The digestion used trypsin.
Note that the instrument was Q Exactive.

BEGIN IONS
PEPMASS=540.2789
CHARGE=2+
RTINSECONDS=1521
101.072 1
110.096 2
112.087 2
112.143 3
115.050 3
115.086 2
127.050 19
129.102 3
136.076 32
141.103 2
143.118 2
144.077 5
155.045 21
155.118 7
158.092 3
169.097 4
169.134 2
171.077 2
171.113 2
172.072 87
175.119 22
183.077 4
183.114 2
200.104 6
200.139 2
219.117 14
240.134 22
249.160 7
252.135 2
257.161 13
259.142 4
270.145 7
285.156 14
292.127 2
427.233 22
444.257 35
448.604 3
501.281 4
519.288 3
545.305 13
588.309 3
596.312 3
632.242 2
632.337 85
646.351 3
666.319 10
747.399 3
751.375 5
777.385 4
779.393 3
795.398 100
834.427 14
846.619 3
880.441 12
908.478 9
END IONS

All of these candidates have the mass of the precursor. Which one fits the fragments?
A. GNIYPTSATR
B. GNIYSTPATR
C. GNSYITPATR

GNIYSTPATR, candidate B. Matched b and y ions: 6 for A, 8 for B and 5 for C.

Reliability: confident, 99%
Peak assignments:
- imm. R-NH3, 112.087
- imm. Y, 136.076
- int(PA-CO), 141.103
- a2+, 144.077
- b2-NH3+, 155.045
- y1-NH3+, 158.092
- int(PA), 169.097
- b2+, 172.072
- y1+, 175.119
- int(TPA-H2O), 252.135
- a3+, 257.161
- y2-NH3+, 259.142
- int(TPA), 270.145
- b3+, 285.156
- y4-NH3+, 427.233
- y4+, 444.257
- y5+, 545.305
- y6+, 632.337
- y7-H2O+, 777.385
- y7+, 795.398
- y8+, 908.478